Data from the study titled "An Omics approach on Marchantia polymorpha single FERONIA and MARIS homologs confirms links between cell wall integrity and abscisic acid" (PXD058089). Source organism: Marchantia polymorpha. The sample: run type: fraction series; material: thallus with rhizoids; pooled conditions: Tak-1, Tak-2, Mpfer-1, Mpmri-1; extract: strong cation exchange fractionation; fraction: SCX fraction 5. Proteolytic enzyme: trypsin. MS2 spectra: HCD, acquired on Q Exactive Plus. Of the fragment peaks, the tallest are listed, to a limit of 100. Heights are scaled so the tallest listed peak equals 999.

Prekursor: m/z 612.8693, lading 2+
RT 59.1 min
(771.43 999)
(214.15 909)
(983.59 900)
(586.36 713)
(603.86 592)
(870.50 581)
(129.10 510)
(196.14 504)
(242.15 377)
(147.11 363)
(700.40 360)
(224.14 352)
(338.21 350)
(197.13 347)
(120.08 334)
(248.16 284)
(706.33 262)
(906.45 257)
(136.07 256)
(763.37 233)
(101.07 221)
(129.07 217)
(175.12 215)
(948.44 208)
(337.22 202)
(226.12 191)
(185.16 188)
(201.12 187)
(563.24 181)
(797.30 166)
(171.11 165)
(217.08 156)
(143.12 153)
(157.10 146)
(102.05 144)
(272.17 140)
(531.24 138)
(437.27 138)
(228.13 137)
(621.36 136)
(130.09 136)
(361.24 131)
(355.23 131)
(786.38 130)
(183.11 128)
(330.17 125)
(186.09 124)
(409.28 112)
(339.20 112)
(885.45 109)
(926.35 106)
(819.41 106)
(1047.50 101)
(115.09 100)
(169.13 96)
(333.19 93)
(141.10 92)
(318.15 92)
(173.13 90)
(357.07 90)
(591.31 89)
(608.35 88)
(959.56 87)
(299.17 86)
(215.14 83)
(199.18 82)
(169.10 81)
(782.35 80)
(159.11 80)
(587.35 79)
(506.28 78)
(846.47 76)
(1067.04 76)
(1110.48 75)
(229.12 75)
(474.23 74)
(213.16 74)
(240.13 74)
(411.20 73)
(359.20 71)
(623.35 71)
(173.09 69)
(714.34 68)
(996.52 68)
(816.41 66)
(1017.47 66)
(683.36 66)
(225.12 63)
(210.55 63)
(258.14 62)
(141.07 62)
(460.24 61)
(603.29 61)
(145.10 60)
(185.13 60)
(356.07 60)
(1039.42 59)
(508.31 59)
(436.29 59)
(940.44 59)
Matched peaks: 147.11 = y1, 248.16 = y2, 361.24 = y3, 586.36 = y5, 700.40 = y6, 771.43 = y7, 870.50 = y8, 983.59 = y9, 242.15 = b2, 355.23 = b3, 129.10 = y1-H2O, 130.09 = y1-NH3, 224.14 = b2-H2O, 225.12 = b2-NH3, 337.22 = b3-H2O, 338.21 = b3-NH3, 436.29 = b4-H2O, 437.27 = b4-NH3, 508.31 = b5-NH3, 621.36 = b6-H2O, 959.56 = b9-H2O, 101.07 = a1, 214.15 = a2, 603.86 = precursor-H2O 2+, 143.12 = internal VA-CO, 171.11 = internal VA, 185.16 = internal LV-CO, 186.09 = internal AN, 197.13 = internal LT-H2O, 213.16 = internal LV, 215.14 = internal LT, 226.12 = internal PQ, 339.20 = internal PQL, 411.20 = internal ANPQ
Putative IDs:
1. QILVANPQLTK (99%)
Theoretical neutral mass: 1223.7238 Da; Precursor error: +0.2 ppm; Bonds covered: 8 of 10